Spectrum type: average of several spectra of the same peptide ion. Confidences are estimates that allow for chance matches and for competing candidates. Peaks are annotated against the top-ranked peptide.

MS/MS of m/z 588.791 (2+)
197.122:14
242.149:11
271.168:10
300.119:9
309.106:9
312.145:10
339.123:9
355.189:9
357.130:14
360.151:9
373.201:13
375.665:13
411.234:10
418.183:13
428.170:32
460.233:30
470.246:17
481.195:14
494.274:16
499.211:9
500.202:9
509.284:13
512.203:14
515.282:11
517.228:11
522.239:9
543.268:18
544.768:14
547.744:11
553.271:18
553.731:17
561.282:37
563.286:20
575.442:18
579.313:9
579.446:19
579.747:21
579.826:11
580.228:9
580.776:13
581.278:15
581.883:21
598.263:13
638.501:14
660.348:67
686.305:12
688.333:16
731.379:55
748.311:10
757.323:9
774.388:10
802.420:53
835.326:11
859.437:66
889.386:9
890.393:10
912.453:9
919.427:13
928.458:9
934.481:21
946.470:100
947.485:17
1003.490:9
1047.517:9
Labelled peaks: {"y3 +EPK": 373.201, "y4 +S": 460.233, "y5 +T": 561.282, "y6 +V": 660.348, "y7 +A": 731.379, "y8 +A": 802.420, "y9 +G": 859.437, "y10 +S": 946.470, "y11 +T": 1047.517, "y3-18": 355.189, "y5-18": 543.268, "y10-18": 928.458, "b3-18": 300.119, "b4-18": 357.130, "b5-18": 428.170, "b6-18": 499.211, "int. AAV": 242.149, "y10 iso1": 947.485}
Leading candidate: ETSGAAVTSEPK
Reliability: 0.99
Modifications: none | Formula: C48H81N13O21 | Calculated mass: 1175.5670 Da | Matched intensity: 48% | Residues whose order the peaks leave open: E10-K12

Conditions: The sample was taken from Zea mays. Peptides were fragmented with CID.